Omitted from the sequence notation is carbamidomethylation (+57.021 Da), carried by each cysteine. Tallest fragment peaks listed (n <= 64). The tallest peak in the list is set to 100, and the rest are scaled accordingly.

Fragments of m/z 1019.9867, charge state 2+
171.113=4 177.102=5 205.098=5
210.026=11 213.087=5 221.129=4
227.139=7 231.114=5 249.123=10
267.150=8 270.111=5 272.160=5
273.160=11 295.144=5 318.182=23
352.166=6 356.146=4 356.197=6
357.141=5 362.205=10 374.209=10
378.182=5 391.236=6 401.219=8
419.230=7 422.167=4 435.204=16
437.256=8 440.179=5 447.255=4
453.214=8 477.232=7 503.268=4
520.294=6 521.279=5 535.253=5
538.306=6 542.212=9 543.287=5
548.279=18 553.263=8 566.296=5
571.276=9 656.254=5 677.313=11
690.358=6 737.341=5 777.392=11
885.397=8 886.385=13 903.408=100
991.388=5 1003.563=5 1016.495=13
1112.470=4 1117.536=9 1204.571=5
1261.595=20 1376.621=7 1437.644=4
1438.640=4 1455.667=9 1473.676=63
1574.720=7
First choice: LGFFTPDGSTLPEEADNTK (confidence 99%)
Chemical formula: C90H135N21O33
Precursor mass error: +2.8 ppm
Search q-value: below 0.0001
Protein: glutamine--tRNA ligase (BN1205_007070, B6KTZ0)
Location: 777-795
Species: Toxoplasma gondii
Neutral mass: 2037.959 Da
Order taken from the database: L1-G2, P12-E13, E14-A15, N17-K19
Fragment assignments:
362.205  y3+ +NTK
477.232  y4+ +D
677.313  y6+ +EA
903.408  y8+ +PE
1016.495  y9+ +L
1117.536  y10+ +T
1204.571  y11+ +S
1261.595  y12+ +G
1376.621  y13+ +D
1473.676  y14+ +P
737.341  y14++
1574.720  y15+ +T
171.113  b2+ +LG
318.182  b3+ +F
566.296  b5+ +FT
885.397  y8-H2O+
886.385  y8-NH3+
1455.667  y14-H2O+
538.306  a5+
177.102  internal-GF-CO
205.098  internal-GF
213.087  internal-PD
221.129  internal-FT-CO
231.114  internal-FT-H2O
249.123  internal-FT
267.150  internal-FF-CO
270.111  internal-PDG
295.144  internal-FF
352.166  internal-GFF
356.146  internal-PEE
357.141  internal-PDGS
453.214  internal-GFFT
542.212  internal-PEEAD
571.276  internal-PDGSTL
656.254  internal-PEEADN

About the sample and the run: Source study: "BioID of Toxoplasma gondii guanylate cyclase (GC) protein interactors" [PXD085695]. Species of origin: Toxoplasma gondii RH. Sample details: strain: RH; material: tachyzoites (purified from human foreskin fibroblasts); treatment: biotin 160 µM; time: 18 h; medium: D10 medium on human foreskin fibroblasts; extract: streptavidin pull-down of biotinylated proteins, on-bead trypsin digest. Digestion was done with trypsin. The experiment used Q Exactive as its mass spectrometer.